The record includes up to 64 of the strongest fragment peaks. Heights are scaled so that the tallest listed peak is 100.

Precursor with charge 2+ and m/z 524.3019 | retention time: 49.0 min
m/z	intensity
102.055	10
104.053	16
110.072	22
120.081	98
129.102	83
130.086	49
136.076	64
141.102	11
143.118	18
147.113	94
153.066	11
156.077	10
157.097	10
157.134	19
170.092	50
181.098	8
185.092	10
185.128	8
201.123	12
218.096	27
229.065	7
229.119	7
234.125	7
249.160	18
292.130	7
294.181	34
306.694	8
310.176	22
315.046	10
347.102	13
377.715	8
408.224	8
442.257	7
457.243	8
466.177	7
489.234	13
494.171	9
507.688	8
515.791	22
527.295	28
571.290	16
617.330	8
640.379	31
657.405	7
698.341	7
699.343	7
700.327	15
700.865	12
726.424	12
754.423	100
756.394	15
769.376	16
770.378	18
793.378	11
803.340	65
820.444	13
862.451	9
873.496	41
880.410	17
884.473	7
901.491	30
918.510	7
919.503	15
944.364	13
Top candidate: LARGEINFK
Certainty: 0.98
Modifications: none
Matched intensity: 49%
Protein: Neural cell adhesion molecule 1 (Ncam1, P13595)
Position in protein: 194-202
Species: Mus musculus
Residues the ladder does not order: L1-A2, R3-E5
Fragment annotation: 147.11 is y1 +K | 294.18 is y2 +F | 408.22 is y3 +N | 185.13 is b2 +LA | 527.30 is b5 +RGE | 640.38 is b6 +I | 754.42 is b7 +N | 377.72 is b7(2+) | 901.49 is b8 +F | 129.10 is y1-H2O | 130.09 is y1-NH3 | 157.13 is a2 | 726.42 is a7 | 873.50 is a8 | 515.79 is parent-NH3(2+) | 102.06 is imm. E | 120.08 is imm. F

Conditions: Organism(s): Mus musculus. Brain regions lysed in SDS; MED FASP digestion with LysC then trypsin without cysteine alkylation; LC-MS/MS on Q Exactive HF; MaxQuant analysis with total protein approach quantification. Digestion protease: trypsin. The mass spectrometer used was Q Exactive HF, with HCD as the fragmentation method.